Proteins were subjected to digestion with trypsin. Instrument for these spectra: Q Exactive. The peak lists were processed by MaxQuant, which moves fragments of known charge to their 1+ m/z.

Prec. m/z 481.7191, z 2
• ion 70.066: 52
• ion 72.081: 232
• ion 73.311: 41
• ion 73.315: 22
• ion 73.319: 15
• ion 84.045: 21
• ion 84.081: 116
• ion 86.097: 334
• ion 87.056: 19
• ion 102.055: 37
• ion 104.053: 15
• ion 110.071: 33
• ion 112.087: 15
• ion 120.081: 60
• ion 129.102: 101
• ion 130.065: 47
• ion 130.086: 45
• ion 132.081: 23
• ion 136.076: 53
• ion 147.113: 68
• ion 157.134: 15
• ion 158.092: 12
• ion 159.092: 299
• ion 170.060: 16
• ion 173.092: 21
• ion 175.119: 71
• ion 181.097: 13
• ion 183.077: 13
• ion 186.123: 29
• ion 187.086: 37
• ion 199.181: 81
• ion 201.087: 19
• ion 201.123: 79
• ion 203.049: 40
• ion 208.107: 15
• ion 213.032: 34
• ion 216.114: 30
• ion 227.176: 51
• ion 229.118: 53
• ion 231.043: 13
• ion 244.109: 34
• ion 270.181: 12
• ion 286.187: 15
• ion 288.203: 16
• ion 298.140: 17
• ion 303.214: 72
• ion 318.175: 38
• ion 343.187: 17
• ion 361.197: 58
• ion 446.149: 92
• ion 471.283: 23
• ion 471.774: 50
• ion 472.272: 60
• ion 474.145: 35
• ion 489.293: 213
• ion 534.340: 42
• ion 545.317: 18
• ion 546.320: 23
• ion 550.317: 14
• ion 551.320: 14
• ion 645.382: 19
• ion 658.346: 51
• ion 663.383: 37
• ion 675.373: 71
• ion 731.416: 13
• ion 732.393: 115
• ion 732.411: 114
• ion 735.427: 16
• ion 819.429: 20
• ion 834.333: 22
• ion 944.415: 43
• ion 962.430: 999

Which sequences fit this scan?
C[Pyro-carbamidomethyl]SGWWRK
Assignment confidence: 90%
Next best: none close

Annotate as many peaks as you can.
147.113 = y(1); 303.214 = y(2); 489.293 = y(3); 675.373 = y(4); 732.393 = y(5); 819.429 = y(6); 231.043 = b(2); 474.145 = b(4); 129.102 = y(1)-H2O; 130.086 = y(1)-NH3; 286.187 = y(2)-NH3; 471.283 = y(3)-H2O; 658.346 = y(4)-NH3; 213.032 = b(2)-H2O; 203.049 = a(2); 446.149 = a(4); 962.430 = precursor; 84.081 = imm K-NH3; 112.087 = imm R-NH3; 159.092 = imm W